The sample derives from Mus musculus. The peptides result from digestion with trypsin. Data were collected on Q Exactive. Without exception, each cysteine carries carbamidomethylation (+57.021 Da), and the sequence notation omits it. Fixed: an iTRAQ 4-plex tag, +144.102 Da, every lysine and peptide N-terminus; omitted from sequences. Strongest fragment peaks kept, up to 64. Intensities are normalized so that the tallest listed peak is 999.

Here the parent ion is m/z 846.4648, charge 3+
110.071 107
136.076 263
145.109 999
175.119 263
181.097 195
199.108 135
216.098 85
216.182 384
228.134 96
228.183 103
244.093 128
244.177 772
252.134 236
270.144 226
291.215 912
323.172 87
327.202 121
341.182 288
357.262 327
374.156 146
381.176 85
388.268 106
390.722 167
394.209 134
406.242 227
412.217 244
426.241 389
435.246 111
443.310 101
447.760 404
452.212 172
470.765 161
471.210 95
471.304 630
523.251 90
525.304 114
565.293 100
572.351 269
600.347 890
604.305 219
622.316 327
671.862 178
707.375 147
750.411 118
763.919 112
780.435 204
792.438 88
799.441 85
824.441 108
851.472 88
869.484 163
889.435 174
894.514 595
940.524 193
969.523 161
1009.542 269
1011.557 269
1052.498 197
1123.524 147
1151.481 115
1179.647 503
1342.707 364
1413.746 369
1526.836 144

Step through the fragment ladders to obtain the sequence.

The uncharged mass of the precursor at m/z 846.4648 (3+) is 2536.373 Da.

y series from the C-terminal end, starting value H2O + H+ (19.018):
y1 291.215: +272.197 = K(+144.10)
y2 406.242: +115.027 = D
y4 622.316: +216.074 = possibly D + T, or E + S
y5 894.514: +272.198 = K(+144.10)
y6 1009.542: +115.028 = D
y8 1179.647: +170.105 = possibly A + V, or G + L/I
y9 1342.707: +163.060 = Y
y10 1413.746: +71.039 = A
y11 1526.836: +113.090 = L/I
The gap from the last y ion to the whole peptide (MH+) is 1010.54, which corresponds to a gap, left open

b series, reading in from the N-terminus, initial value a proton (1.007):
b1 244.177: +243.170 = V with the terminal +144.10
b2 357.262: +113.085 = L/I
b3 471.304: +114.042 = N
b4 600.347: +129.043 = E
b 869.484: +269.137 = a gap, left open
b 940.524: +71.040 = A
b 1011.557: +71.033 = A

So far the sequence reads VLNE[269.137]AALAY[170.105]DK[216.074]DK, with masses in place of the unread parts. Read L as L or I.

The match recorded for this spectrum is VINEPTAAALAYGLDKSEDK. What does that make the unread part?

The gap of 269.137 is PTA, calculated 269.138.
The gap of 170.105 is GL, calculated 170.106.
The gap of 216.074 is SE, calculated 216.075.
Total: 2536.375 Da calculated, 2536.373 Da from the precursor.

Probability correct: 0.99
Peaks accounted for:
imm. Y: 136.076
intact tag: 145.109
internal PT-H2O: 181.097
internal PT: 199.108
internal NE-CO: 216.098
a1: 216.182
internal IN: 228.134
internal NE: 244.093
b1: 244.177
internal PTA-H2O: 252.134
internal PTA: 270.144
y1: 291.215
internal AAAL: 327.202
internal PTAA: 341.182
b2: 357.262
y2: 406.242
internal PTAAA: 412.217
a3: 443.310
y5 2+: 447.760
b3: 471.304
internal PTAAAL: 525.304
a4: 572.351
b4: 600.347
y4-H2O: 604.305
y4: 622.316
y9 2+: 671.862
y10 2+: 707.375
y11 2+: 763.919
b6-H2O: 780.435
y12 2+: 799.441
b7-H2O: 851.472
b7: 869.484
y5: 894.514
b8: 940.524
y16 2+: 969.523
y6: 1009.542
b9: 1011.557
y8: 1179.647
y9: 1342.707
y10: 1413.746
y11: 1526.836